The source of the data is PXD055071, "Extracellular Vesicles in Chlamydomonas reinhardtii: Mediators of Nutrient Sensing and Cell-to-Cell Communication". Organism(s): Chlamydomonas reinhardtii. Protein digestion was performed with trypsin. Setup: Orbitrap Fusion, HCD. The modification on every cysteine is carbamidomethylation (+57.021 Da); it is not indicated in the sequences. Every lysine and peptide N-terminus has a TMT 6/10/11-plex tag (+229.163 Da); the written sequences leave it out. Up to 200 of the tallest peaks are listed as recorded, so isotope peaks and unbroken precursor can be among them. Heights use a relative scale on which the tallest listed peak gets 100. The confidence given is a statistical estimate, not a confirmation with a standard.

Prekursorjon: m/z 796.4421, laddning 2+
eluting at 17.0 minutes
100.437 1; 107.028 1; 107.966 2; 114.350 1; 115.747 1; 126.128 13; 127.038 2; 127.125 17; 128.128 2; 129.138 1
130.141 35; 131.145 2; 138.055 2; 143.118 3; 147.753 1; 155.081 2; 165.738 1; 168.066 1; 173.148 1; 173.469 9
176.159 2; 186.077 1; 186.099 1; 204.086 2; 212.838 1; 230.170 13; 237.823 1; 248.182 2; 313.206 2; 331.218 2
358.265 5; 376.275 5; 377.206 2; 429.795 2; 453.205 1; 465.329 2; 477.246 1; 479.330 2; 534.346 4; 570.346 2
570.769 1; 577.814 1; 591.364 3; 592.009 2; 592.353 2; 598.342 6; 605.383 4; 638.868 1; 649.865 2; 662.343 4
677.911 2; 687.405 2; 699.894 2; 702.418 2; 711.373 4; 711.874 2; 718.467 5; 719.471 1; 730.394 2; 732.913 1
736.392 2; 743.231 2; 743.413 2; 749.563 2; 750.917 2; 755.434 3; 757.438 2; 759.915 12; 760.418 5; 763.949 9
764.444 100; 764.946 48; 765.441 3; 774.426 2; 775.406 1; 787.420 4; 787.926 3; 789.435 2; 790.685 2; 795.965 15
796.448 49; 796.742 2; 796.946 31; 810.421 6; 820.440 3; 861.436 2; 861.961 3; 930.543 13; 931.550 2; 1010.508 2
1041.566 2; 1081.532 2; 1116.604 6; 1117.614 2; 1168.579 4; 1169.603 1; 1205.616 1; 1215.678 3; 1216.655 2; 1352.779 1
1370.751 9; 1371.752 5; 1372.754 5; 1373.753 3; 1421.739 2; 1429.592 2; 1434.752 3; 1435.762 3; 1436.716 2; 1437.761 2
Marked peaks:
m/z 376.275: y1+
m/z 534.346: y3+
m/z 605.383: y4+
m/z 718.467: y5+
m/z 930.543: y7+
m/z 1116.604: y9+
m/z 1215.678: y10+
m/z 377.206: b1+
m/z 662.343: b4+
m/z 358.265: y1-H2O+
m/z 598.342: b4-CH4SO+
m/z 810.421: b6-CH4SO+
m/z 764.444: prec-CH4SO++
m/z 230.170: whole tag
m/z 126.128: reporter ion
m/z 127.125: reporter ion
m/z 128.128: reporter ion
m/z 129.138: reporter ion
m/z 130.141: reporter ion
m/z 131.145: reporter ion
m/z 719.471: y5+ M+1
m/z 764.946: prec-CH4SO++ M+1
m/z 765.441: prec-CH4SO++ M+2
m/z 931.550: y7+ M+1
m/z 1117.614: y9+ M+1
Candidate peptides:
- M[+15.9949]VGEPDIAGTK	0.90
PTMs: oxidation on M1; Elemental formula: C63[13C]8H120N14[15N]2O22S; Precursor mass error: +0.2 ppm; Intensity explained: 51%; Bonds covered: 7 of 10; From protein: Vegetative cell wall protein gp1 (GP1, Q9FPQ6); Residues: 411-421; Measured neutral mass: 1590.870 Da; Stretches of unproven order: G3-E4, P5-D6, G9-T10